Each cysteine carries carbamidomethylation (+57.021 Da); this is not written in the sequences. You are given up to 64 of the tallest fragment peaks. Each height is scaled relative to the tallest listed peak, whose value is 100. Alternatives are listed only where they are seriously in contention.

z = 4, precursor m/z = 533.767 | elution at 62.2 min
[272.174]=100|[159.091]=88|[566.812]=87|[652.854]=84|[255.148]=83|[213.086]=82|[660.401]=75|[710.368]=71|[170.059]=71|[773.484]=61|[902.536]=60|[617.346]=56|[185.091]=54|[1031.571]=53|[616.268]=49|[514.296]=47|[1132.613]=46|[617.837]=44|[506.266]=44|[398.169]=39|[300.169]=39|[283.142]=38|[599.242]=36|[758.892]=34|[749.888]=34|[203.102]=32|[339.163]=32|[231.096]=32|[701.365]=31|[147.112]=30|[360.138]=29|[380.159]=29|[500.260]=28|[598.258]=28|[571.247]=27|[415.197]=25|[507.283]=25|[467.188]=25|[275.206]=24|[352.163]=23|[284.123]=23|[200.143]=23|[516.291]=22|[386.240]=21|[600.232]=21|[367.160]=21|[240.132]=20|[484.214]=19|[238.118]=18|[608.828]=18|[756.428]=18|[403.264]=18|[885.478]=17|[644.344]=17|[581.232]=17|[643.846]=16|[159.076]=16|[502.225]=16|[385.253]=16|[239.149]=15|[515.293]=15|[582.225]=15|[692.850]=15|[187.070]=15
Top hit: WLDSNPDATTEELKEQKK
P(correct): 99%
Calculated mass: 2131.0433 Da | Share of listed intensity explained: 69% | Bonds covered: 14 of 17 | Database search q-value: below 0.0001 | Protein: HSPA5 (MEDL_40066, A0A8S3T5E1) | Precursor neutral mass: 2131.039 Da | Residues whose order the peaks leave open: W1-L2, A8-T9, K14-E15
Peaks accounted for: 147.112: y1; 159.076: int(DA-CO); 159.091: Imm-W; 185.091: int(PD-CO); 187.070: int(DA); 203.102: int(TT); 213.086: int(PD); 231.096: int(TE); 272.174: a2; 275.206: y2; 284.123: int(PDA); 300.169: b2; 360.138: int(TEE); 385.253: y3-H2O; 386.240: y3-NH3; 403.264: y3; 415.197: b3; 484.214: b4-H2O; 502.225: b4; 506.266: y13+++; 507.283: y8-H2O++; 514.296: y4-H2O; 516.291: y8++; 566.812: y9++; 598.258: b5-H2O; 599.242: b5-NH3; 608.828: y10-NH3++; 616.268: b5; 643.846: y11-H2O++; 644.344: y11-NH3++; 652.854: y11++; 660.401: y5; 701.365: y12-H2O++; 710.368: y12++; 749.888: y13-H2O++; 758.892: y13++; 773.484: y6; 902.536: y7; 1031.571: y8; 1132.613: y9

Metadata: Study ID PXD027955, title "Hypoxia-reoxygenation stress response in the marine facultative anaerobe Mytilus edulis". The origin of the sample is Mytilus edulis. Protease for the digest: trypsin. Mass spectrometer: Q Exactive.